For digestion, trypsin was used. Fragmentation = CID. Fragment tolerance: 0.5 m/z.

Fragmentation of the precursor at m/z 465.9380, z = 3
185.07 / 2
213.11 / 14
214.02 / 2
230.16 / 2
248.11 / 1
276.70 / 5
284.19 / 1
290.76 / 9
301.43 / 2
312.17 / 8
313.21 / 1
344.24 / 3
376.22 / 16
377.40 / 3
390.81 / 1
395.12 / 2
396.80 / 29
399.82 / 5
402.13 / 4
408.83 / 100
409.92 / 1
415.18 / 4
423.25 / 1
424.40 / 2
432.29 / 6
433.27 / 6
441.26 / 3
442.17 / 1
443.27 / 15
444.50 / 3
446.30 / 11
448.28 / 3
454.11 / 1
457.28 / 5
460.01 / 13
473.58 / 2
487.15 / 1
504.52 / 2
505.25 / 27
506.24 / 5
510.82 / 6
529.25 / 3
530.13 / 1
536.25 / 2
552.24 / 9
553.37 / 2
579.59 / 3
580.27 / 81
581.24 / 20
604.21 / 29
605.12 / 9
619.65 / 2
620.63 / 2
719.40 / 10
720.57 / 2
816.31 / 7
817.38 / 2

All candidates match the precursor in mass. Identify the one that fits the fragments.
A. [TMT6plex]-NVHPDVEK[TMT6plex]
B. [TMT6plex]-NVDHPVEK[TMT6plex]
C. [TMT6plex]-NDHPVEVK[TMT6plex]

Option A: [TMT6plex]-NVHPDVEK[TMT6plex]. The number of matched b and y ions is 13 for A, 8 for B and 5 for C.

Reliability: high, 99%
Peak annotations:
y1 +K[TMT6plex]: 376.22
y2 +E: 505.25
y3 +V: 604.21
y4 +D: 719.40
y5 +P: 816.31
y5++: 408.83
b1 +[TMT6plex]-N: 344.24
b2 +V: 443.27
b3 +H: 580.27
b3++: 290.76
b5++ +PD: 396.80
b6++ +V: 446.30
b7++ +E: 510.82
a2: 415.18
a3: 552.24
parent-H2O+++: 460.01
y1 M+1: 377.40
y2 M+1: 506.24
b3 M+1: 581.24
y3 M+1: 605.12
y4 M+1: 720.57
y5 M+1: 817.38